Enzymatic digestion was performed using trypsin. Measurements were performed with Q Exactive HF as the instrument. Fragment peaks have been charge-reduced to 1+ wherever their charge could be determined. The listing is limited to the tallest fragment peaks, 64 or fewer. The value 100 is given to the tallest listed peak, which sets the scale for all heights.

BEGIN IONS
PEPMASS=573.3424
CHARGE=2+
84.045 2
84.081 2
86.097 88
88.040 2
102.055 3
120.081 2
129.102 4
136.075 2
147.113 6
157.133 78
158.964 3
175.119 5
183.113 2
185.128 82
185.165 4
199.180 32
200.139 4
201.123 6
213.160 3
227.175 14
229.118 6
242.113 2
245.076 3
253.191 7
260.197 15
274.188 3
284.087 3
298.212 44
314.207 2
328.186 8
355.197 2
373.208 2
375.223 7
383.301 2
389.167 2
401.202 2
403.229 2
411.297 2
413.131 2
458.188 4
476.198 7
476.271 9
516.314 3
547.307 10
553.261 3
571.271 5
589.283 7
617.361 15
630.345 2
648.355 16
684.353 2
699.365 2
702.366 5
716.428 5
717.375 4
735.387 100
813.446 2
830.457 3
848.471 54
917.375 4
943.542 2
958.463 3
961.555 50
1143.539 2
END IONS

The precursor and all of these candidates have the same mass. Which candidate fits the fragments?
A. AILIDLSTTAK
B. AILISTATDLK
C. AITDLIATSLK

Choose B, AILISTATDLK. Matched ions (b and y): 7 for A, 12 for B and 5 for C.

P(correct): 99%
Assigned peaks: 735.387 [y7+]; 86.097 [Imm-L/I]; 185.128 [b2+]; 157.133 [a2+]; 848.471 [y8+]; 961.555 [y9+]; 298.212 [b3+]; 199.180 [int(IL-CO)]; 648.355 [y6+]; 260.197 [y2+]; 227.175 [int(IL)]; 547.307 [y5+]; 476.271 [y4+]; 375.223 [y3+]; 201.123 [int(IS)]; 147.113 [y1+]; 229.118 [int(DL)]; 129.102 [y1-H2O+]; 717.375 [y7-H2O+]; 830.457 [y8-H2O+]; 630.345 [y6-H2O+]; 373.208 [int(ISTA)]; 943.542 [y9-H2O+]; 389.167 [int(TATD)]; 411.297 [b4+]; 401.202 [int(ATDL)]; 183.113 [int(IS-H2O)]; 88.040 [Imm-D]; 383.301 [a4+]; 314.207 [int(LIS)]; 84.081 [Imm-K-NH3]